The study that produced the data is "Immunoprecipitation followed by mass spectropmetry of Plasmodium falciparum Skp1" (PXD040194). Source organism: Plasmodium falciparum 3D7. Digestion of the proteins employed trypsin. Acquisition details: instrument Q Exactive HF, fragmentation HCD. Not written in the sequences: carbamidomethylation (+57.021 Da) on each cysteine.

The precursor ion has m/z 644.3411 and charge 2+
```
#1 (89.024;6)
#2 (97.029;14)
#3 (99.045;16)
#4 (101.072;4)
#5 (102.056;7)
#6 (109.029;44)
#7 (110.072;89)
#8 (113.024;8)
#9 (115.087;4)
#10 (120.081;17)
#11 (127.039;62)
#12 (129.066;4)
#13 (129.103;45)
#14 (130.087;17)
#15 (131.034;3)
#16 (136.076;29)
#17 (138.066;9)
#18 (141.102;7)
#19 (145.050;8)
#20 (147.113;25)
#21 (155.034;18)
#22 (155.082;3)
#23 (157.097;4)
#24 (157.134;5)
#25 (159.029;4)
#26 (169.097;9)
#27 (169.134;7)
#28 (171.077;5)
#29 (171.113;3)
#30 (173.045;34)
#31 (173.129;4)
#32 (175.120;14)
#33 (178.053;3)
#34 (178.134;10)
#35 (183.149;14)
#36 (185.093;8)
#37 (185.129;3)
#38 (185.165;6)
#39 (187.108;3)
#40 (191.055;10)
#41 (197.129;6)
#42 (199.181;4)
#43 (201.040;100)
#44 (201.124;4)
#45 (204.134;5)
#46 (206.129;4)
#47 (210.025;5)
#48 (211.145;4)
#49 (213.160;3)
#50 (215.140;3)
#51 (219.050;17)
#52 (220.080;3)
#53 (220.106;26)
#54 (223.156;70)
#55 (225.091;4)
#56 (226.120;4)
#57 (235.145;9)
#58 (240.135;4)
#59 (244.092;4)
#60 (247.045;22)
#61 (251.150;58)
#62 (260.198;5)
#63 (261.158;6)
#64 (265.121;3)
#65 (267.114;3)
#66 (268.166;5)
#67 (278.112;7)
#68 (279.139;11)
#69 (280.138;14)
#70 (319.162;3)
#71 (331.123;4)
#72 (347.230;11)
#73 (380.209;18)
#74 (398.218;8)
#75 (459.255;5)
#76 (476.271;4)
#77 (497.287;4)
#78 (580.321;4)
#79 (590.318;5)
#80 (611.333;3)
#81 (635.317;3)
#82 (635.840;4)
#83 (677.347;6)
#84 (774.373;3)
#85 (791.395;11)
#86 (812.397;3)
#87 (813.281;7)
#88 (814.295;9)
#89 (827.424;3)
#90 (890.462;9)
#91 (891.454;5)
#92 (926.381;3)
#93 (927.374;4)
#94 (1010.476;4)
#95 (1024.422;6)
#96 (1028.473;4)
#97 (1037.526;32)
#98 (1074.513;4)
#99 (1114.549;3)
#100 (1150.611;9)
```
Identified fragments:
147.113,y1 +K
260.198,y2 +L
347.230,y3 +S
476.271,y4 +E
590.318,y5 +N
677.347,y6 +S
791.395,y7 +N
890.462,y8 +V
1037.526,y9 +F
1150.611,y10 +L
251.150,b2 +HL
398.218,b3 +F
497.287,b4 +V
611.333,b5 +N
812.397,b7 +SN
1028.473,b9 +ES
129.103,y1-H2O
130.087,y1-NH3
774.373,y7-NH3
380.209,b3-H2O
1010.476,b9-H2O
223.156,a2
331.123,internal-SNE
102.056,imm. E
110.072,imm. H
120.081,imm. F
Likeliest peptide: HLFVNSNESLK, very high
Monoisotopic mass: 1286.6619 Da
Explained intensity: 39%
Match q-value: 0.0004
Organism: Plasmodium falciparum
Observed mass: 1286.668 Da
Residues whose order the peaks leave open: none